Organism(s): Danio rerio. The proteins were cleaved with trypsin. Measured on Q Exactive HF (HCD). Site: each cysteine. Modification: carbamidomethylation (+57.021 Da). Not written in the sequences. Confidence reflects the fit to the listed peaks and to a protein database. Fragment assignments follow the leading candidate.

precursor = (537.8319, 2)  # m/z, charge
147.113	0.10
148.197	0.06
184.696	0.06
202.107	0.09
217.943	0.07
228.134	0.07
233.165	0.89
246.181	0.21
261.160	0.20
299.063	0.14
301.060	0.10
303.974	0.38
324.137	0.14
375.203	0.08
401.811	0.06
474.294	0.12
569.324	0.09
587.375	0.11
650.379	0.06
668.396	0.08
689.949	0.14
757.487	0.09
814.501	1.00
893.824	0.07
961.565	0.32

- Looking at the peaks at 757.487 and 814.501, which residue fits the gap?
  The peaks are 57.014 apart, matching glycine (G) with residue mass 57.021.

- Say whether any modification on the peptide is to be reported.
  Negative.

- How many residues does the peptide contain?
  A total of 10 residues.

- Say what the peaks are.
  147.113 (y1) | 228.134 (GGL internal) | 233.165 (a2) | 246.181 (y2) | 261.160 (b2) | 375.203 (b4) | 474.294 (y4) | 587.375 (y5) | 757.487 (y7) | 814.501 (y8) | 961.565 (y9)

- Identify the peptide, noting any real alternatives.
    LFGGLILDVK (confidence 99%)

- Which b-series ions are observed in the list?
  b2 and b4.

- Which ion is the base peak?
  The signal at m/z 814.501 is annotated y8: the last 8 residues (GGLILDVK), charge 1+.

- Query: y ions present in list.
  y1, y2, y4, y5, y7, y8 and y9.

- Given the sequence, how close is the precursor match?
  The theoretical m/z is 537.8315, which gives an error of +0.7 ppm.